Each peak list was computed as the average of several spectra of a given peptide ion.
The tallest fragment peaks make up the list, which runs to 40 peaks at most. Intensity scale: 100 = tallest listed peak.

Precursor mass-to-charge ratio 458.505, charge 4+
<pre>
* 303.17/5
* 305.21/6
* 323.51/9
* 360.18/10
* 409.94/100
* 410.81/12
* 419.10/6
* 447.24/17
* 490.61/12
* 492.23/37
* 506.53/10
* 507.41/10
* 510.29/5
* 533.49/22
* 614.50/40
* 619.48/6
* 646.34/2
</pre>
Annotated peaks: 409.94 = y7^3+, 614.50 = y7^2+, 492.23 = b6^2+, 533.49 = b2, 360.18 = y3^2+
Top candidate: [iTRAQ8plex]-DLAHIEEHMK[iTRAQ8plex] [strong, 90%]
Modified residues: an iTRAQ 8-plex tag on the N-terminus and an iTRAQ 8-plex tag on K10 | Calculated monoisotopic mass: 1829.9919 Da | Protein: Aminomethyltransferase, mitochondrial (GDCST, O65396) | Organism: Arabidopsis thaliana

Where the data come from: The sample is from Arabidopsis thaliana. These are CID spectra. Fragment masses are of low resolution, good to about 0.5 m/z.